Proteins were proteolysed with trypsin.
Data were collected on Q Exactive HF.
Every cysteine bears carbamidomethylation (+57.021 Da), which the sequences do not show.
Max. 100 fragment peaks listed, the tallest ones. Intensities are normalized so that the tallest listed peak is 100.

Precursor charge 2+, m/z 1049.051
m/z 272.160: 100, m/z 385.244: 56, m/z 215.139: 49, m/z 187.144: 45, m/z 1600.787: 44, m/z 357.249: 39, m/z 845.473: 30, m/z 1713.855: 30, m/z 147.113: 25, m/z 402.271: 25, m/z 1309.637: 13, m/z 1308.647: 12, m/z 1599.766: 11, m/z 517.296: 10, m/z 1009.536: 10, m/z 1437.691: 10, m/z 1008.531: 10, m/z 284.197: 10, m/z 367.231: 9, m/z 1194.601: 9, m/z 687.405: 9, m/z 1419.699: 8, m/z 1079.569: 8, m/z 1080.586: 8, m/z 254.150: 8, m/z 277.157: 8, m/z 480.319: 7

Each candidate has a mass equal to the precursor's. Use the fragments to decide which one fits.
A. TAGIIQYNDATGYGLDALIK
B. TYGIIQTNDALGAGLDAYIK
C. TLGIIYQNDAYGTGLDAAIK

Answer: C
How many b and y ions does each candidate match? 1 for A, 1 for B and 14 for C.

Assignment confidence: 99%
Labelled peaks: 272.160 -> b3 | 385.244 -> b4 | 215.139 -> b2 | 187.144 -> a2 | 357.249 -> a4 | 845.473 -> y9 | 147.113 -> y1 | 402.271 -> y4 | 1309.637 -> b12 | 1308.647 -> y13 | 1599.766 -> y15 | 517.296 -> y5 | 1009.536 -> y10 iso1 | 1008.531 -> y10 | 284.197 -> internal LGI | 367.231 -> b4-H2O | 1194.601 -> y12 | 687.405 -> y7 | 1079.569 -> y11 | 254.150 -> b3-H2O | 277.157 -> internal IY | 480.319 -> b5-H2O